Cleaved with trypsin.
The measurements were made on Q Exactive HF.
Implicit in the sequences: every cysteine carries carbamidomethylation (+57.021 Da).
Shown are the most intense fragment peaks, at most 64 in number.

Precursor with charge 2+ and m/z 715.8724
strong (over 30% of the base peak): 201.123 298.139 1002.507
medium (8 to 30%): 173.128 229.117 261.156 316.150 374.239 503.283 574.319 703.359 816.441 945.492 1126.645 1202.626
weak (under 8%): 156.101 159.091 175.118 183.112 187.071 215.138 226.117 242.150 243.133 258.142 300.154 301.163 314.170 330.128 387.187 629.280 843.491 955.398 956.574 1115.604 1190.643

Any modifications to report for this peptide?
Nope.

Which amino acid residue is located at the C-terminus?
That is lysine (K).

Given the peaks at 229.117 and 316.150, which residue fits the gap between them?
Delta = 87.033; match: serine (S) (residue mass 87.032).

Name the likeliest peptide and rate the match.
DISLGEIEAELNK [0.99]

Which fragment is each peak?
int GE 187.071; a(2) 201.123; int EI-28 215.138; b(2) 229.117; int EI 243.133; int SLG 258.142; y(2) 261.156; b(3)-18 298.139; int LGE 300.154; int IEA 314.170; b(3) 316.150; int EAE 330.128; y(3) 374.239; int SLGE 387.187; y(4) 503.283; y(5) 574.319; y(6) 703.359; y(7) 816.441; y(8) 945.492; y(9) 1002.507; y(10) 1115.604; y(11) 1202.626

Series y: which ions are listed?
y2, y3, y4, y5, y6, y7, y8, y9, y10 and y11.

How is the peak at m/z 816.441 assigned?
The m/z 816.441 peak is y(7), meaning the last 7 residues (IEAELNK), charge 1+.

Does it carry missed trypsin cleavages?
None present.

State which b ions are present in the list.
b2 and b3.